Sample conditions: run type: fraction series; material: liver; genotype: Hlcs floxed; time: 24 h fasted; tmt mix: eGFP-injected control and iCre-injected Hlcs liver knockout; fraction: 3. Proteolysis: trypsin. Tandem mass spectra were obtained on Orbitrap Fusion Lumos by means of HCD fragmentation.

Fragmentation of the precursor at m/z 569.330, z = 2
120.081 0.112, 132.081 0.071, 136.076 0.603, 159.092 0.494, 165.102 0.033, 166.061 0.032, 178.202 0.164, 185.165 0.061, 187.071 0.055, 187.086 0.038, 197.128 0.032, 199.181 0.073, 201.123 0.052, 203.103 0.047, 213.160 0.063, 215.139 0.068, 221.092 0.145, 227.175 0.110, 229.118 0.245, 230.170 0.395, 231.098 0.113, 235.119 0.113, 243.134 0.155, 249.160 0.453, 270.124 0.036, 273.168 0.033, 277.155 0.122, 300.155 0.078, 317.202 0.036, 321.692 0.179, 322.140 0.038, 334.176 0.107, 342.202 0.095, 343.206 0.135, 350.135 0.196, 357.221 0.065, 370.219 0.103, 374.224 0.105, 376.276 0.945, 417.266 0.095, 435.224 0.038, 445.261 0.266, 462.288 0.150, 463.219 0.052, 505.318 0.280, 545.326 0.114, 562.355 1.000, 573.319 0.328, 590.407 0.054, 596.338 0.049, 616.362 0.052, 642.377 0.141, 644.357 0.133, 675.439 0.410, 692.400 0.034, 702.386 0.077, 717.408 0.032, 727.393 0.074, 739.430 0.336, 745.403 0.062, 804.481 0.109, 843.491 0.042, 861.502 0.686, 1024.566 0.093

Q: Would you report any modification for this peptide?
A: Yes, the following: a TMT 6/10/11-plex tag on K7.

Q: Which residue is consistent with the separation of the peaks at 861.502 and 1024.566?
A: Here the gap is 163.064, a match for tyrosine (Y) with its residue mass of 163.063.

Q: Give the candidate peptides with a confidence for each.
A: IYGELWK[+229.1629] (0.99)

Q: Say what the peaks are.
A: imm Y (136.076), imm W (159.092), internal GE (187.071), internal EL-CO (215.139), internal YG (221.092), tag ion (230.170), internal EL (243.134), a2 (249.160), b2 (277.155), internal GEL (300.155), b3 (334.176), internal YGE (350.135), y1 (376.276), a4 (435.224), b4 (463.219), y2-NH3 (545.326), y2 (562.355), y3 (675.439), y4 (804.481), y5-H2O (843.491), y5 (861.502), y6 (1024.566)

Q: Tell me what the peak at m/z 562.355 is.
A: Assignment for m/z 562.355: y2, i.e. the last 2 residues (WK), charge 1+.

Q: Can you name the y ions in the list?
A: y1, y2, y3, y4, y5 and y6.